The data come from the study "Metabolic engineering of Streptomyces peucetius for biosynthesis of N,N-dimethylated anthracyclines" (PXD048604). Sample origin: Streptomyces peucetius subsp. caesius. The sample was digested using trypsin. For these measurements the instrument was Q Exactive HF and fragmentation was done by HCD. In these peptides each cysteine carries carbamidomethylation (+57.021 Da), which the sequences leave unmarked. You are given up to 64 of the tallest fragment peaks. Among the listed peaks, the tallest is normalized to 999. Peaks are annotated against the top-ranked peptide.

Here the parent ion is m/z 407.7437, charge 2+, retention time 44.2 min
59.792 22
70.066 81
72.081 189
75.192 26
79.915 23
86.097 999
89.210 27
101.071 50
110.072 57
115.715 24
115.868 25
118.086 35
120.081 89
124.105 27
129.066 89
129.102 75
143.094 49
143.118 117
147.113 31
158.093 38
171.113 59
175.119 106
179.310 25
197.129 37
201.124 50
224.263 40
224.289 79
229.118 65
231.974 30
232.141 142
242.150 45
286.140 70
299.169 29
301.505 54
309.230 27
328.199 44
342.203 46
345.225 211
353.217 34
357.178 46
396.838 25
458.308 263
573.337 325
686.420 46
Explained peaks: 175.119 [y1 +R] | 345.225 [y3 +AV] | 458.308 [y4 +L] | 573.337 [y5 +D] | 686.420 [y6 +L] | 129.066 [b2 +AG] | 242.150 [b3 +L] | 357.178 [b4 +D] | 158.093 [y1-NH3] | 328.199 [y3-NH3] | 101.071 [a2] | 143.118 [int GL-CO] | 171.113 [int GL] | 201.124 [int LD-CO] | 229.118 [int LD] | 286.140 [int GLD] | 342.203 [int LDL] | 72.081 [V immonium] | 86.097 [L/I immonium]
Likeliest peptide: AGLDLAVR (prob. 0.65); or QLDLGLR (prob. 0.10)
The evidence is split between these peptides.